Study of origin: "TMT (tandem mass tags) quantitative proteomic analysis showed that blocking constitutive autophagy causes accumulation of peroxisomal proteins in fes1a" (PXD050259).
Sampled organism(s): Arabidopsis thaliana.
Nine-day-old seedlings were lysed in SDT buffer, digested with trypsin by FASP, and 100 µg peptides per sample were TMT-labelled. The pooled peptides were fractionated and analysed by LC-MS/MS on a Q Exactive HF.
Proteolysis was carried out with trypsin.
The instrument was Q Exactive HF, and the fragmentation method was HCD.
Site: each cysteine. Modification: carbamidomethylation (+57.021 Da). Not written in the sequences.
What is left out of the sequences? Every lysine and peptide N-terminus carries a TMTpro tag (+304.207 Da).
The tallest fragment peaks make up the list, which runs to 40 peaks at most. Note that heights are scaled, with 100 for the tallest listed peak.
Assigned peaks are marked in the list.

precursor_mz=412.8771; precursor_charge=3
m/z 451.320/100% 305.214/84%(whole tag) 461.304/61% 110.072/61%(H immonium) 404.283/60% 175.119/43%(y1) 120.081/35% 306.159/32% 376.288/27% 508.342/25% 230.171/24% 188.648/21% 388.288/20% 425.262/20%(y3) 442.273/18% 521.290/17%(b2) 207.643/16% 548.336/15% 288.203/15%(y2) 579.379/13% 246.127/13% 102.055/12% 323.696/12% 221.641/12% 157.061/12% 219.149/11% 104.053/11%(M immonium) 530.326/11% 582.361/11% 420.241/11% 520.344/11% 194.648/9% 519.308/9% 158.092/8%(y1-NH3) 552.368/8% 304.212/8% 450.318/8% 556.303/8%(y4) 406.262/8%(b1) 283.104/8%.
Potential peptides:
* TDCMHIR	very high
PTMs: only the fixed ones; Precursor error: +1.5 ppm; Intensity explained: 30%; Order taken from the database: none